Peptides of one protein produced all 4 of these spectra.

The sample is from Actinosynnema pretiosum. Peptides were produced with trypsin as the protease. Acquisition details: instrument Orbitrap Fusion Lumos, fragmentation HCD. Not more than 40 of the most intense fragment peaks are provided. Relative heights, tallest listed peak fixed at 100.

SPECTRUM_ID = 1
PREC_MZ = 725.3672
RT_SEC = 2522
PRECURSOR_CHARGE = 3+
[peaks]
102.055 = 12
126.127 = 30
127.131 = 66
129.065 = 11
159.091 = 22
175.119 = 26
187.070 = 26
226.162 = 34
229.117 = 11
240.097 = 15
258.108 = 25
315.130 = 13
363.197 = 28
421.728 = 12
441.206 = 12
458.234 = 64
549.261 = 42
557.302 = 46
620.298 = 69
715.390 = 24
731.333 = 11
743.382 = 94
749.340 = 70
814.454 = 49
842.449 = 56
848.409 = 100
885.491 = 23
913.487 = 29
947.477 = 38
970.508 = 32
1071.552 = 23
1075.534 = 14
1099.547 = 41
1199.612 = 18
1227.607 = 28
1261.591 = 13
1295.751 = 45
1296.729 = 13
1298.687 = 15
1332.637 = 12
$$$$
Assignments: {"y1 +R": 175.119, "y3 +ST": 363.197, "y5 +GE": 549.261, "y6 +A": 620.298, "y7 +E": 749.340, "y8 +V": 848.409, "y9 +V": 947.477, "y10 +Q": 1075.534, "y12 +GE": 1261.591, "y13 +A": 1332.637, "b4": 458.234, "b5 +V": 557.302, "b6 +W": 743.382, "b7 +V": 842.449, "b7²⁺": 421.728, "b8 +A": 913.487, "b9 +G": 970.508, "b10 +E": 1099.547, "b11 +Q": 1227.607, "y7-H2O": 731.333, "b4-NH3": 441.206, "a6": 715.390, "a7": 814.454, "a8": 885.491, "a10": 1071.552, "a11": 1199.612, "internal-AG": 129.065, "internal-GE": 187.070, "internal-VE": 229.117, "internal-EQ-H2O": 240.097, "internal-EQ": 258.108, "internal-GEQ": 315.130, "immonium E": 102.055, "immonium W": 159.091}
Best candidate: RVSDVWVAGEQVVEAGESTR 0.99

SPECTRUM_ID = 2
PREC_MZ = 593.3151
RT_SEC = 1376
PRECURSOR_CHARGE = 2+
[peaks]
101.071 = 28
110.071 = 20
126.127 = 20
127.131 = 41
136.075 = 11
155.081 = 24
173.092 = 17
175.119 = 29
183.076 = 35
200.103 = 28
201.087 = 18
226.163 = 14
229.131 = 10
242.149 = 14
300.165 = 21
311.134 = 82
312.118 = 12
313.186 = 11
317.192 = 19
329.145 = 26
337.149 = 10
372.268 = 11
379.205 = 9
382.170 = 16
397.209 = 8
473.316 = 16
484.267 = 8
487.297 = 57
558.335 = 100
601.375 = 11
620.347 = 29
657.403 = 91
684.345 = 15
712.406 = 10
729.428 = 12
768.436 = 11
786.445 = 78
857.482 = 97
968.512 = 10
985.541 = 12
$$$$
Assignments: {"y1 +R": 175.119, "y3 +AA": 317.192, "y5 +GI": 487.297, "y6 +A": 558.335, "y7 +V": 657.403, "y8 +E": 786.445, "y9 +A": 857.482, "y10 +Q": 985.541, "b2 +EA": 201.087, "b3 +Q": 329.145, "y2-NH3": 229.131, "y3-NH3": 300.165, "y8-H2O": 768.436, "y10-NH3": 968.512, "y10-H2O²⁺": 484.267, "b2-H2O": 183.076, "b3-H2O": 311.134, "b3-NH3": 312.118, "b4-H2O": 382.170, "a2": 173.092, "internal-AQ": 200.103, "internal-AGI": 242.149, "internal-AGIA": 313.186, "immonium Q": 101.071}
Best candidate: EAQAEVAGIAAR 0.99

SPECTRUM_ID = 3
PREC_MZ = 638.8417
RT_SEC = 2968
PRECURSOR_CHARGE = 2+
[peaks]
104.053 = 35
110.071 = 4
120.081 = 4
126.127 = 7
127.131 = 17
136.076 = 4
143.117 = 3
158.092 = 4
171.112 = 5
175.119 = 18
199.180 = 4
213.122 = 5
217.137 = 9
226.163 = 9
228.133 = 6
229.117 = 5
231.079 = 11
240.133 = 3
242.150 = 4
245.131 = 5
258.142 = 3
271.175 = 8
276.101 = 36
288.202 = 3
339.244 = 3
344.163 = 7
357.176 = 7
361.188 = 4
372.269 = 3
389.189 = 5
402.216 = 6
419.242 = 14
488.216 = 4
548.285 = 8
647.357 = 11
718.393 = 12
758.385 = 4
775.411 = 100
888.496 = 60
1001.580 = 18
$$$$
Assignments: {"y1 +R": 175.119, "y2 +L": 288.202, "y3 +M": 419.242, "y4 +E": 548.285, "y5 +V": 647.357, "y6 +A": 718.393, "y7 +G": 775.411, "y8 +L": 888.496, "y9 +L": 1001.580, "b3 +SGM": 276.101, "b4 +L": 389.189, "y1-NH3": 158.092, "y2-NH3": 271.175, "y3-NH3": 402.216, "y7-NH3": 758.385, "a4": 361.188, "internal-LG-CO": 143.117, "internal-LG": 171.112, "internal-ML-CO": 217.137, "internal-GAV": 228.133, "internal-VE": 229.117, "internal-LGA": 242.150, "internal-ML": 245.131, "internal-GAVE": 357.176, "immonium M": 104.053}
Best candidate: SGMLLGAVEMLR 0.99

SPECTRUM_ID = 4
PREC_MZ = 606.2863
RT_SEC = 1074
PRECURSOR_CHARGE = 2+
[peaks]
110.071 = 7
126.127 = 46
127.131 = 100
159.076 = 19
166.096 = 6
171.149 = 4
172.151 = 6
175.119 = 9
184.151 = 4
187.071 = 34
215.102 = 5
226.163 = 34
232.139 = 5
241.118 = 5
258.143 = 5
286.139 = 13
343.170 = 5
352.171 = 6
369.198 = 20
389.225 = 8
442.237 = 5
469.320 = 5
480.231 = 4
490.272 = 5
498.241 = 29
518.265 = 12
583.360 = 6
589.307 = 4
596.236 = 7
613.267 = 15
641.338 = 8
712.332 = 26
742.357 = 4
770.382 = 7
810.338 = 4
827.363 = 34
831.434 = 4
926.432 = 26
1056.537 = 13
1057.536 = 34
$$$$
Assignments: {"y1 +R": 175.119, "y2 +G": 232.139, "y3 +H": 369.198, "y4 +E": 498.241, "y5 +D": 613.267, "y6 +V": 712.332, "y7 +D": 827.363, "y8 +V": 926.432, "b2 +DA": 187.071, "b3 +V": 286.139, "y3-NH3": 352.171, "y4-H2O": 480.231, "y5-NH3": 596.236, "y7-NH3": 810.338, "a2": 159.076, "a3": 258.143, "internal-VD": 215.102, "immonium H": 110.071}
Best candidate: DAVVDVDEHGR 0.99

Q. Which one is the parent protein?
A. Amidohydrolase family protein (KCV87_20860, A0AA45L359).

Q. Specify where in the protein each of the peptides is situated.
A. DAVVDVDEHGR (22-32), SGMLLGAVEMLR (103-114), RVSDVWVAGEQVVEAGESTR (397-416), EAQAEVAGIAAR (421-432).

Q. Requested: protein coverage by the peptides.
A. Out of 434 residues, 55; that is 13%.